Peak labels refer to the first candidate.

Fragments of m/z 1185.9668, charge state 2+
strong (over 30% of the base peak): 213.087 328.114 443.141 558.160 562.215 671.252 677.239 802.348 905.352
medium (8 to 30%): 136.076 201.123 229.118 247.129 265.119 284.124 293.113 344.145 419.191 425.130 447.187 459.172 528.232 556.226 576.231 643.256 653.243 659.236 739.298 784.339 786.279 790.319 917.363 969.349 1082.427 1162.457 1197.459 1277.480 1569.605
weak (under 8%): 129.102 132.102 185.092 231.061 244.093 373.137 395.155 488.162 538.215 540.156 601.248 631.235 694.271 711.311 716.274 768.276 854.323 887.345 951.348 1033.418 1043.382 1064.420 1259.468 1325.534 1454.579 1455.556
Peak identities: y1 = 132.102 | Y immonium = 136.076 | y2-H2O = 229.118 | y2 = 247.129 | a2 = 265.119 | PDA internal = 284.124 | b2 = 293.113 | DPD internal = 328.114 | DDL internal = 344.145 | DQE internal = 373.137 | DPDD internal = 443.141 | PDAY internal = 447.187 | DDLD internal = 459.172 | DQED internal = 488.162 | PDDDL internal = 556.226 | PDAYD internal = 562.215 | b5 = 576.231 | PDDDLD internal = 671.252 | PDAYDD internal = 677.239 | b6 = 739.298 | y7-H2O = 784.339 | y7 = 802.348 | b7 = 854.323 | y8 = 917.363 | b8-H2O = 951.348 | b8 = 969.349 | b9-H2O = 1064.420 | b9 = 1082.427 | b10 = 1197.459 | b11 = 1325.534 | b12 = 1454.579 | b13 = 1569.605
Top candidate: YEPDAYDDLDQEDPDDDLDI
ID confidence: confident, 99%
Monoisotopic mass: 2369.9183 Da
Mass error: +0.3 ppm
Backbone bonds with an ion: 12 of 19
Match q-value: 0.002
Protein: Elongator complex protein 5 (ELP5, Q8TE02)
Species: Homo sapiens

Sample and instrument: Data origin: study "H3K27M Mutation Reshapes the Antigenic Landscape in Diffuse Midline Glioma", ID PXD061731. Material from Homo sapiens was analysed. The study asks how the H3K27M histone mutation shapes HLA class I peptide presentation in paediatric diffuse midline glioma. Patient-derived H3K27M-mutant cell lines and isogenic lines with the mutant allele knocked out were profiled by immunopeptidomics, basal and after IFN-gamma stimulation. This subset holds the untreated BT245 parental and knockout samples, each as two acetonitrile fraction pools. Experimental condition: strain: BT245; material: cells; genotype: H3K27M knockout (mutant H3F3A allele disrupted); health: diffuse midline glioma, H3K27-altered; treatment: untreated; medium: tumour stem medium; extract: HLA class I immunoprecipitation (W6/32). Keep in mind that nobody digested this sample with a protease before measuring it. Acquisition details: instrument Orbitrap Exploris 480, fragmentation HCD.